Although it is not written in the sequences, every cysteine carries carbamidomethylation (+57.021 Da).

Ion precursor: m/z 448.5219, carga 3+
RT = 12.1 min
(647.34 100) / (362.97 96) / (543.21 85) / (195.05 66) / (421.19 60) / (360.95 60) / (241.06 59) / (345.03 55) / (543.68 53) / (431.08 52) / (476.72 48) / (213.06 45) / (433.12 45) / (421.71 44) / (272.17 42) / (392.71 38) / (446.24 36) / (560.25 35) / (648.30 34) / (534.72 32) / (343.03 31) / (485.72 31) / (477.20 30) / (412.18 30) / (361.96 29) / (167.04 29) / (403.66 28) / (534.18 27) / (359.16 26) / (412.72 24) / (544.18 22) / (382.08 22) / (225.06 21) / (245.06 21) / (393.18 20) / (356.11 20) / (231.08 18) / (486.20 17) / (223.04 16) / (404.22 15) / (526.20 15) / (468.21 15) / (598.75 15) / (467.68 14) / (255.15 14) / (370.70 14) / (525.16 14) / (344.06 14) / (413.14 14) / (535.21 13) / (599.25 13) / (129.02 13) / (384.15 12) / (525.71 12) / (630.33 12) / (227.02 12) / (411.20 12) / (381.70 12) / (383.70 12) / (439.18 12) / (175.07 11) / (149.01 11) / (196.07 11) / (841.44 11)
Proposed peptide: EEDEGHSNSSPR
Assignment confidence: 99%
Elemental formula: C51H78N18O25
Theoretical neutral mass: 1342.5386 Da
Precursor mass error: +4.0 ppm
Cleavages seen: 9 of 11
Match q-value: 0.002
Protein: Heterogeneous nuclear ribonucleoprotein D0 (HNRNPD, Q14103)
Protein positions: 74-85
Measured neutral mass: 1342.544 Da
Matched peaks: {"y6": 647.34, "y10^2": 543.21, "y8^2": 421.19, "b2-18": 241.06, "y2": 272.17, "y7^2 or b7^2": 392.71, "y4": 446.24, "y5": 560.25, "y6 M+1": 648.30, "y9^2": 485.72, "y3": 359.16, "b3-18": 356.11, "a2": 231.08, "y2-17": 255.15, "y6-17": 630.33, "b7-18^2 or y7-18^2": 383.70, "y1": 175.07, "y8": 841.44}

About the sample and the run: The sample was taken from Homo sapiens. Proteins were digested with trypsin. The measurements used Orbitrap Fusion Lumos as the mass spectrometer and HCD for fragmentation. Expect fragment mass errors of up to 0.5 m/z.